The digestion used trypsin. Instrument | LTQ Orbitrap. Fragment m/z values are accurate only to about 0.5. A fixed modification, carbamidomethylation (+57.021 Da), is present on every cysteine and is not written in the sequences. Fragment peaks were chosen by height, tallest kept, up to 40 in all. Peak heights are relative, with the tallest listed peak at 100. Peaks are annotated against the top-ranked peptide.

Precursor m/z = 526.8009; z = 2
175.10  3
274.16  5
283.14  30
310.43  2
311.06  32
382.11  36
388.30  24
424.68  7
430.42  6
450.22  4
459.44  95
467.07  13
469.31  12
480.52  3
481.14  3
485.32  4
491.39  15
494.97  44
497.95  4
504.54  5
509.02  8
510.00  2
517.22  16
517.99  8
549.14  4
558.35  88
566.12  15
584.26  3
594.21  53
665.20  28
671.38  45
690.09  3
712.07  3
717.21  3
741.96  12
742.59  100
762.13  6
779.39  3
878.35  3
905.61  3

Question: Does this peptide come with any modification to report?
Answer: No, none.

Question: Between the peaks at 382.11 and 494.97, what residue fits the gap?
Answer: Observed difference: 112.86. Matching residue: leucine or isoleucine (L/I). Residue mass: 113.08.

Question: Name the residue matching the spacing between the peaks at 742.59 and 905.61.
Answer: Spacing 163.02 -> tyrosine (Y), residue mass 163.06.

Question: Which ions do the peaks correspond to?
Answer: 175.10: y1; 274.16: y2; 388.30: y3; 459.44: y4; 558.35: y5; 671.38: y6; 742.59: y7; 905.61: y8; 311.06: b2; 382.11: b3; 494.97: b4; 594.21: b5; 665.20: b6; 779.39: b7; 878.35: b8; 283.14: a2

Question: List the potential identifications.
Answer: FYALVANVR
Reliability: 99%
Could also be: none close